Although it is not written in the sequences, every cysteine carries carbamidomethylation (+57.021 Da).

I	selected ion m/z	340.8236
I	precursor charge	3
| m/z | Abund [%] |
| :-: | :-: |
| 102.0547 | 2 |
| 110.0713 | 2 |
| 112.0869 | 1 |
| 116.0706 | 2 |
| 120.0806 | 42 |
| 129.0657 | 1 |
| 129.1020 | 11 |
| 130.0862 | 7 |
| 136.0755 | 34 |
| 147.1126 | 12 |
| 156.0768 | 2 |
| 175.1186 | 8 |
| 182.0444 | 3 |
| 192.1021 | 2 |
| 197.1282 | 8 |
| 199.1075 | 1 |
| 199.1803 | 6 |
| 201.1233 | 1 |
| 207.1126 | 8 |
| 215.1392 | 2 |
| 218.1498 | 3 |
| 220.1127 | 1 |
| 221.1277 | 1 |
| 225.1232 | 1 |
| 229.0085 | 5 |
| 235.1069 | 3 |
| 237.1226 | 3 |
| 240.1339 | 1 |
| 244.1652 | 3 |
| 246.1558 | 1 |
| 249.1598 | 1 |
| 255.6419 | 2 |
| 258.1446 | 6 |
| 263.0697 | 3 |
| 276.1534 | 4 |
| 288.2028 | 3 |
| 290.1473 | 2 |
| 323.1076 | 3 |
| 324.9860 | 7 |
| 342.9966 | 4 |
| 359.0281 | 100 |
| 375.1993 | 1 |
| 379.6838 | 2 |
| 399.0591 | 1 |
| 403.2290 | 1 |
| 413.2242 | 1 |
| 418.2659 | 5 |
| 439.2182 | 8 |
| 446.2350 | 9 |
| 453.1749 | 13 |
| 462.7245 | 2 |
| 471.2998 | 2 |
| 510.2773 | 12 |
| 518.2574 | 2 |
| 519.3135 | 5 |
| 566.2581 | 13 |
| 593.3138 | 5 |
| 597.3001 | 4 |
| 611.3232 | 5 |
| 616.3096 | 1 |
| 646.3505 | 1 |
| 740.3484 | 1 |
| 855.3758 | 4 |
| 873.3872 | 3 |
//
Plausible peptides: {"FDM[Oxidation]TPHTR": "confident, 99%"}
Chemical formula: C43H65N13O14S; Theoretical neutral mass: 1019.4495 Da; Error: -0.5 ppm; Bonds covered: 6 of 7; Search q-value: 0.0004; Precursor neutral mass: 1019.449 Da; Order taken from the database: H6-T7
Assignments:
- 175.1186: y1
- 413.2242: y3
- 510.2773: y4
- 255.6419: y4++
- 611.3232: y5
- 379.6838: y6++
- 873.3872: y7
- 593.3138: y5-H2O
- 740.3484: y6-H2O
- 855.3758: y7-H2O
- 235.1069: a2
- 110.0713: Imm-H
- 112.0869: Imm-R-NH3
- 120.0806: Imm-F

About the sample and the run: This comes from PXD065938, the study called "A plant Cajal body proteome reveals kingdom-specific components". Taxon: Nicotiana benthamiana. The sample: material: leaf nuclear fractions and isolated Cajal bodies; extract: fluorescence-activated sorted nuclei and particles, crosslink reversed; method: label-free, Orbitrap Exploris 480, top20 HCD; pooled peak list. Protein cleavage by trypsin. Fragments with a clear isotope pattern were recalculated as singly charged ions.